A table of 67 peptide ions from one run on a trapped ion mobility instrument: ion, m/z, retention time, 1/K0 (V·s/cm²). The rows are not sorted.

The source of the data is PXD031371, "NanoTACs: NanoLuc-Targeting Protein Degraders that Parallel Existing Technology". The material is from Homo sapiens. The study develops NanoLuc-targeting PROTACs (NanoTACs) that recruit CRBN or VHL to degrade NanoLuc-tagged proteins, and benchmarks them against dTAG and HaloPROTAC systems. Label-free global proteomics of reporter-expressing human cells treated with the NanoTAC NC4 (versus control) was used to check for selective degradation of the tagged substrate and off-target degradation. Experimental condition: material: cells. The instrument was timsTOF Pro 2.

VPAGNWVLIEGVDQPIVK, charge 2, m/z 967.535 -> 1/K0 1.168, RT 99.1 min
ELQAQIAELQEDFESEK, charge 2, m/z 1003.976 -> 1/K0 1.143, RT 97.7 min
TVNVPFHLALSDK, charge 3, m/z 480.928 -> 1/K0 0.802, RT 80.5 min
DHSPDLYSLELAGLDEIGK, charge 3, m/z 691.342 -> 1/K0 0.952, RT 103.4 min
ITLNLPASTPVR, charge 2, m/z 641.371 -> 1/K0 0.919, RT 76.8 min
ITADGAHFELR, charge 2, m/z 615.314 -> 1/K0 0.943, RT 55.0 min
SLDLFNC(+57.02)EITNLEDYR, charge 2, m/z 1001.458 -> 1/K0 1.154, RT 104.6 min
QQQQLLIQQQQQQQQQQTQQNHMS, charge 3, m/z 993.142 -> 1/K0 0.996, RT 53.7 min
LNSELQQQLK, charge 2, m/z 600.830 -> 1/K0 0.898, RT 48.5 min
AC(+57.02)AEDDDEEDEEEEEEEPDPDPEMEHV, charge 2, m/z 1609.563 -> 1/K0 1.363, RT 74.5 min
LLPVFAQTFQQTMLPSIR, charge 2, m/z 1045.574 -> 1/K0 1.196, RT 109.7 min
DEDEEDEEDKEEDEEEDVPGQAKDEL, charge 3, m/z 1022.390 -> 1/K0 0.982, RT 68.2 min
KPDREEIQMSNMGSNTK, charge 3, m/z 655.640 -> 1/K0 0.822, RT 39.1 min
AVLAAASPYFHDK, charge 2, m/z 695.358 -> 1/K0 1.003, RT 60.6 min
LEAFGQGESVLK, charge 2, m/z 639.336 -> 1/K0 0.931, RT 69.0 min
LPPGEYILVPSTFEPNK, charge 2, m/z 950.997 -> 1/K0 1.120, RT 95.9 min
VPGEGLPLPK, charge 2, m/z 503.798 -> 1/K0 0.836, RT 63.4 min
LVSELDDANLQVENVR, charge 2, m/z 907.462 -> 1/K0 1.079, RT 80.5 min
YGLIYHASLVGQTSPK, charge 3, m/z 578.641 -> 1/K0 0.839, RT 67.9 min
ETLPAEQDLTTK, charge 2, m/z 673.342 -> 1/K0 0.938, RT 56.0 min
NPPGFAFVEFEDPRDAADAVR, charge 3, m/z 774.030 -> 1/K0 0.987, RT 96.4 min
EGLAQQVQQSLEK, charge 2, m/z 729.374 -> 1/K0 0.984, RT 72.7 min
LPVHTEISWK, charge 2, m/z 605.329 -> 1/K0 0.909, RT 60.2 min
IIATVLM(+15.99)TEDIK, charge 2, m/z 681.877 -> 1/K0 0.982, RT 76.2 min
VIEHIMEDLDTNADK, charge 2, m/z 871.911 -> 1/K0 1.070, RT 70.3 min
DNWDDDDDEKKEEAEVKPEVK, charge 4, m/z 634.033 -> 1/K0 0.862, RT 52.0 min
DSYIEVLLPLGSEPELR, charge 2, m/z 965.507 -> 1/K0 1.140, RT 108.9 min
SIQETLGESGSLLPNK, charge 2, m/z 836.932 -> 1/K0 1.033, RT 79.3 min
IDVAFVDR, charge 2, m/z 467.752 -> 1/K0 0.789, RT 65.7 min
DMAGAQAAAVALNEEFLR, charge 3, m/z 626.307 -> 1/K0 0.937, RT 101.7 min
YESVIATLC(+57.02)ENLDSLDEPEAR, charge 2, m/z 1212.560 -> 1/K0 1.297, RT 107.2 min
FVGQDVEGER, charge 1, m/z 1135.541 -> 1/K0 1.503, RT 43.8 min
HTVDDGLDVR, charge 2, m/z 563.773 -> 1/K0 0.906, RT 40.0 min
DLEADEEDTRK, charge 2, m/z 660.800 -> 1/K0 0.922, RT 34.4 min
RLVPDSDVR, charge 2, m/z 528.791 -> 1/K0 0.871, RT 38.5 min
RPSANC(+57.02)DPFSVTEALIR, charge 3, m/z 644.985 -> 1/K0 0.837, RT 90.1 min
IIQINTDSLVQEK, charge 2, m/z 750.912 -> 1/K0 1.023, RT 76.5 min
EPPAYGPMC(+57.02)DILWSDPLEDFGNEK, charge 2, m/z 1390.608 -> 1/K0 1.345, RT 112.2 min
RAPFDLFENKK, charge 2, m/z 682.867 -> 1/K0 0.961, RT 59.5 min
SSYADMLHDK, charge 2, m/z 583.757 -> 1/K0 0.894, RT 47.8 min
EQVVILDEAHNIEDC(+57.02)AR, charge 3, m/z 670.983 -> 1/K0 0.869, RT 79.0 min
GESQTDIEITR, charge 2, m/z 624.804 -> 1/K0 0.890, RT 45.8 min
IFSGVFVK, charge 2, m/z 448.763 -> 1/K0 0.777, RT 69.2 min
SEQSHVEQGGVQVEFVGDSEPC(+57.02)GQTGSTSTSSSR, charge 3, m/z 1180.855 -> 1/K0 1.080, RT 63.9 min
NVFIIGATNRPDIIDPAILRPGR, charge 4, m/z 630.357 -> 1/K0 0.941, RT 96.2 min
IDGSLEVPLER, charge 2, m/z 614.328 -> 1/K0 0.904, RT 72.0 min
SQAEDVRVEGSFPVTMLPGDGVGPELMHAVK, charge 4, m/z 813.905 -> 1/K0 1.003, RT 98.1 min
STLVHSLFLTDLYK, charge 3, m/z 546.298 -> 1/K0 0.827, RT 93.9 min
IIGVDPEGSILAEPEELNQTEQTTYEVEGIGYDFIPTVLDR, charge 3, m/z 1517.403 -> 1/K0 1.251, RT 116.7 min
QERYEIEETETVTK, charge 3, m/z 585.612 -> 1/K0 0.797, RT 48.7 min
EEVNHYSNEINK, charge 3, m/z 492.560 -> 1/K0 0.740, RT 36.3 min
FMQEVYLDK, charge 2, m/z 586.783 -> 1/K0 0.893, RT 65.6 min
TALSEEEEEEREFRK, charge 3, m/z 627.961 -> 1/K0 0.843, RT 48.7 min
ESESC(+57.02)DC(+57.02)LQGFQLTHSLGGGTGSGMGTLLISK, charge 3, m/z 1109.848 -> 1/K0 1.081, RT 97.6 min
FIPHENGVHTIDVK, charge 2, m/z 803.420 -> 1/K0 1.066, RT 49.8 min
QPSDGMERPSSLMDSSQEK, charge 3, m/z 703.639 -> 1/K0 0.882, RT 52.8 min
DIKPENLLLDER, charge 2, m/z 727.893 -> 1/K0 0.993, RT 77.3 min
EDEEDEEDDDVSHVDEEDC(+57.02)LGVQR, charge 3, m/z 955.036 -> 1/K0 0.941, RT 67.0 min
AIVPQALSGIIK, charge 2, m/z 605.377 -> 1/K0 0.911, RT 91.5 min
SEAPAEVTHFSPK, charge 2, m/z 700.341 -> 1/K0 0.997, RT 47.0 min
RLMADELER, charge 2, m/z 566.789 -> 1/K0 0.880, RT 44.6 min
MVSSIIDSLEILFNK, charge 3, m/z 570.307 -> 1/K0 0.874, RT 116.4 min
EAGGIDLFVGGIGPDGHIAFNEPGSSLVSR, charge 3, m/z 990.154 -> 1/K0 1.046, RT 104.6 min
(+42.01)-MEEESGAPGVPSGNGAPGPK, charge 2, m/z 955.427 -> 1/K0 1.090, RT 67.6 min
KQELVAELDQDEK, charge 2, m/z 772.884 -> 1/K0 0.999, RT 51.6 min
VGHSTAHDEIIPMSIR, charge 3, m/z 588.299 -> 1/K0 0.841, RT 57.3 min
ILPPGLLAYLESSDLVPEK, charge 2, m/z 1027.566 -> 1/K0 1.204, RT 111.6 min